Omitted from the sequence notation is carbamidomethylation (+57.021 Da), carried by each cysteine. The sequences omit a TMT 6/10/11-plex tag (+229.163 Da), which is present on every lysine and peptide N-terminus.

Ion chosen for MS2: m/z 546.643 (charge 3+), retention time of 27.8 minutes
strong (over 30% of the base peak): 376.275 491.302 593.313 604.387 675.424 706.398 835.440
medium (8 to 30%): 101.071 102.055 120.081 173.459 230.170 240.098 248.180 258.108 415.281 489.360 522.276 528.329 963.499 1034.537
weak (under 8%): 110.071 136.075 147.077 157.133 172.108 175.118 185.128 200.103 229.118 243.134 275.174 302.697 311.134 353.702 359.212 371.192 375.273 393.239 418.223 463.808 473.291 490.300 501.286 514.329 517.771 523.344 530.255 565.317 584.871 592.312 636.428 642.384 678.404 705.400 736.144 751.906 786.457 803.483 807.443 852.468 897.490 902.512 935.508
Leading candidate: EYAIEQALDK 0.99
Chemical formula: C68[13C]8H122N14[15N]2O23 | Theoretical neutral mass: 1636.9078 Da | Explained intensity: 81% | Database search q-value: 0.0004 | Protein's organism: Homo sapiens | Measured neutral mass: 1636.907 Da
Matched peaks: imm(Q) (101.071); imm(E) (102.055); imm(Y) (136.075); int. AI-CO (157.133); int. QA-CO (172.108); int. AI (185.128); int. QA (200.103); int. LD (229.118); whole tag (230.170); int. EQ-H2O (240.098); int. IE (243.134); int. EQ (258.108); y3++ (302.697); b1 (359.212); int. IEQ (371.192); y1 (376.275); y5-H2O++ (393.239); y2-H2O (473.291); y2 (491.302); b2 (522.276); a3 (565.317); b3 (593.313); y3 (604.387); y4 (675.424); a4 (678.404); b4 (706.398); y5-NH3 (786.457); y5 (803.483); a5 (807.443); b5 (835.440); a6 (935.508); b6 (963.499); b7 (1034.537)

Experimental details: Organism of origin: Homo sapiens. Conditions of this sample: material: sperm from semen; clinical group: normal. The protease here was trypsin. Instrument = Orbitrap Fusion; fragmentation = HCD.